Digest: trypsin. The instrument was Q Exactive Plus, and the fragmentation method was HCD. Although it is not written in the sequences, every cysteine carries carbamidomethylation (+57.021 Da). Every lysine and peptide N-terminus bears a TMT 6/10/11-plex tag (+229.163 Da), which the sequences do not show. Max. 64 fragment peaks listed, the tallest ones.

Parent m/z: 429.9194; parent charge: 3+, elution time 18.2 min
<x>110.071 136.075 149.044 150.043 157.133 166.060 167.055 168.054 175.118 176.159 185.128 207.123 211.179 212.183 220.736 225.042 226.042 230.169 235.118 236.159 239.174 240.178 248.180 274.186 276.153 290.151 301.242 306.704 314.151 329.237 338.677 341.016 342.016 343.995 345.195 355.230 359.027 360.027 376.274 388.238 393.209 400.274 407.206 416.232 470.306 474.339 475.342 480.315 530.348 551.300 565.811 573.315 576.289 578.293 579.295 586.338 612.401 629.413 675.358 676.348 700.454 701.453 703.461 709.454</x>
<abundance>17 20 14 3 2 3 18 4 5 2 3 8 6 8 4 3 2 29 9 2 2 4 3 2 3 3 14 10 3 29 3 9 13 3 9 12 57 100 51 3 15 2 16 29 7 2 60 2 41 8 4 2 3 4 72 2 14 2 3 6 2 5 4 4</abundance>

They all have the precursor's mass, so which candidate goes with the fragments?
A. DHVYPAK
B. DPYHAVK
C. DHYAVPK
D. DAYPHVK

Answer: D
The number of matched b and y ions is 2 for A, 4 for B, 2 for C and 11 for D.

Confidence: 99%
Fragment assignments:
  376.274 y1+
  475.342 y2+
  612.401 y3+
  306.704 y3++
  709.454 y4+
  355.230 y4++
  345.195 b1+
  416.232 b2+
  579.295 b3+
  676.348 b4+
  407.206 b5++
  388.238 a2+
  551.300 a3+
  207.123 internal PH-CO
  235.118 internal PH
  110.071 Imm-H
  136.075 Imm-Y
  230.169 cleaved tag